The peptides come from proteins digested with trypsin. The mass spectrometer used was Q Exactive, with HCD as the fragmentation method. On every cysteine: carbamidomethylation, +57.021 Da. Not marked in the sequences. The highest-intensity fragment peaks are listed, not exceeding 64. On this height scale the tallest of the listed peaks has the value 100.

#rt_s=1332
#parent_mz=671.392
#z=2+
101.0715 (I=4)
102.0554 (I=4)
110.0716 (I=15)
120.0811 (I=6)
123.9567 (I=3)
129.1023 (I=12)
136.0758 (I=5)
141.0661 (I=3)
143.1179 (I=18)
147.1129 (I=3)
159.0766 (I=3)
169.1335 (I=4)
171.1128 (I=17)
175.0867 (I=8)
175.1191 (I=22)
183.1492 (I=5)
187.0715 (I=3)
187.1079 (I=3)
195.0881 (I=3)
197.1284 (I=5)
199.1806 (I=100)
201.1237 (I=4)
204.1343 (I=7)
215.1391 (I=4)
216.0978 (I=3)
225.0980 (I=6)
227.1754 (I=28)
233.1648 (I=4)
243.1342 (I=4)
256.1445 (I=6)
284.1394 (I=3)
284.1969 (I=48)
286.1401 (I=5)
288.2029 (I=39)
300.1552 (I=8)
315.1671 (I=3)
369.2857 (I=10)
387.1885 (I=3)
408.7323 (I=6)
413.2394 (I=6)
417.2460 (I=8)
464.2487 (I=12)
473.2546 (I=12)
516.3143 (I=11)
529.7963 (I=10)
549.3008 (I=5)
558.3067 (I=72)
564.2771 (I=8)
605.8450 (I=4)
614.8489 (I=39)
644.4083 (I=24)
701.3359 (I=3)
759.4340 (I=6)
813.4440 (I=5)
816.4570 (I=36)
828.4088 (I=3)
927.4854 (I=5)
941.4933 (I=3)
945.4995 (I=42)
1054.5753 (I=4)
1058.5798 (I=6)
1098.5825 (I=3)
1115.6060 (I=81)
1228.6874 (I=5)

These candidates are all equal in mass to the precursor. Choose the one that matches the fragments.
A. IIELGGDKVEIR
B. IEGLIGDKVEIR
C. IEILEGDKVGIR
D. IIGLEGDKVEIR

Option D. Matching the b and y ions to the spectrum gives 14 for A, 14 for B, 6 for C and 19 for D.

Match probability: 99%
Fragment annotation:
  175.1191 y1+
  288.2029 y2+
  417.2460 y3+
  516.3143 y4+
  644.4083 y5+
  759.4340 y6+
  816.4570 y7+
  408.7323 y7++
  945.4995 y8+
  473.2546 y8++
  1058.5798 y9+
  529.7963 y9++
  1115.6060 y10+
  558.3067 y10++
  1228.6874 y11+
  614.8489 y11++
  227.1754 b2+
  284.1969 b3+
  1054.5753 b10+
  927.4854 y8-H2O+
  464.2487 y8-H2O++
  1098.5825 y10-NH3+
  549.3008 y10-H2O++
  605.8450 y11-H2O++
  199.1806 a2+
  143.1179 internal IG-CO
  159.0766 internal EG-CO
  171.1128 internal IG
  187.0715 internal EG
  215.1391 internal LE-CO
  243.1342 internal LE
  300.1552 internal GLE
  413.2394 internal IGLE
  102.0554 imm(E)